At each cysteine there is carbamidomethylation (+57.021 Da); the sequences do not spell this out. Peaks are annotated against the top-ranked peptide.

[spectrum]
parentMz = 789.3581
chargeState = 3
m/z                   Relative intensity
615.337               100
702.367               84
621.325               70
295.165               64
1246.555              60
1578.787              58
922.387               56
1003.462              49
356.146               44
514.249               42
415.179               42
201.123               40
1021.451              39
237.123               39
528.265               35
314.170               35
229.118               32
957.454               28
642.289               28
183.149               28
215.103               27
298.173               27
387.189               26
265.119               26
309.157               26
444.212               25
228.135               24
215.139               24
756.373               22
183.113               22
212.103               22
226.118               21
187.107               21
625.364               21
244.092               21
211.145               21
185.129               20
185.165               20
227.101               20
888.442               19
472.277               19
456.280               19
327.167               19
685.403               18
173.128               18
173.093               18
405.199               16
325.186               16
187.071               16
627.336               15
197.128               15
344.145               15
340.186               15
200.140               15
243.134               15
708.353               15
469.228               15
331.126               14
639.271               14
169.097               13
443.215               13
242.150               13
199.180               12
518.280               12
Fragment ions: 405.20 is y3, 518.28 is y4, 615.34 is y5, 702.37 is y6, 888.44 is y7, 1003.46 is y8, 1246.56 is y11, 331.13 is b3, 444.21 is b4, 922.39 is b8, 1021.45 is b9, 387.19 is y3-H2O, 244.09 is int GGE, 314.17 is int DVV, 340.19 is int PIE, 344.15 is int EDV, 443.22 is int EDVV, 469.23 is int PIEE
Best candidate: TN[+0.9840]NIAYEDVVGGEDWSPIEEK (0.70); alternatively TNN[+0.9840]IAYEDVVGGEDWSPIEEK (0.30)
Same sequence; the site is what is uncertain.
Protein's organism: Mus musculus

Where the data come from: The analysed material came from Mus musculus. Experimental condition: strain: NOD; material: pancreatic islets. The protease here was trypsin. The experiment used timsTOF as its mass spectrometer. Where isotope peaks gave a fragment's charge, it was converted to its singly charged m/z.